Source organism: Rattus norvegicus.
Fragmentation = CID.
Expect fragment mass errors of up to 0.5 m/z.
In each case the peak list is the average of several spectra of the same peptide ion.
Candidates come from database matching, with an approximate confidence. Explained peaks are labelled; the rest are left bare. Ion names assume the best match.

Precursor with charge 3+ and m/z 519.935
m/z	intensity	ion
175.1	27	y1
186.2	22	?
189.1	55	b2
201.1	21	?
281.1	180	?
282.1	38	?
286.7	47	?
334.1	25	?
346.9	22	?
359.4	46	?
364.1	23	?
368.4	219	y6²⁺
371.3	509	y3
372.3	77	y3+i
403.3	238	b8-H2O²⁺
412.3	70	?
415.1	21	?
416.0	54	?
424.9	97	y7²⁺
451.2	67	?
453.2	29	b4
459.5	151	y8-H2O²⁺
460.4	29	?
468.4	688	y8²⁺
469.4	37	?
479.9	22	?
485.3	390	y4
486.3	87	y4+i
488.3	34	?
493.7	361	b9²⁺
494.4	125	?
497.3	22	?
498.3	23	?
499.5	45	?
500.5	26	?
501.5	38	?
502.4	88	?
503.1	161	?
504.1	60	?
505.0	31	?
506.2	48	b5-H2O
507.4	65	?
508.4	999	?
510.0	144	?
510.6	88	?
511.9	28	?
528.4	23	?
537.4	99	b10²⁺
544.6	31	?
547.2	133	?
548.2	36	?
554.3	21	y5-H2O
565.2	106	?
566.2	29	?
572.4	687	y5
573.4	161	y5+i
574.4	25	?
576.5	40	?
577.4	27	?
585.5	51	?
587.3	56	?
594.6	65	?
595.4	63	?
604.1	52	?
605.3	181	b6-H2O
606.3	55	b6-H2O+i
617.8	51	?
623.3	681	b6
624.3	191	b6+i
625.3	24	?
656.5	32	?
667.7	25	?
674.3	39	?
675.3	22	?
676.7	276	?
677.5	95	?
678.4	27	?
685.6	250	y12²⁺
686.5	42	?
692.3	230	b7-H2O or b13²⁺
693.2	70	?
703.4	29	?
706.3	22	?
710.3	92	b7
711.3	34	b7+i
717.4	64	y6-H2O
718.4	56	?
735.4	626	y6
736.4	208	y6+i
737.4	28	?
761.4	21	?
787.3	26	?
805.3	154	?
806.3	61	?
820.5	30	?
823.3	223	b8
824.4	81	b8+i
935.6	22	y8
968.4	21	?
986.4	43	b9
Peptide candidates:
  TSYTAVSLYSNPVR - 0.99
Modified residues: none; Molecular formula: C69H108N18O23; Theoretical neutral mass: 1556.7835 Da; Backbone bonds with an ion: 9 of 13; Protein: Decorin (Dcn, Q01129); Protein positions: 317-330; Protein's organism: Rattus norvegicus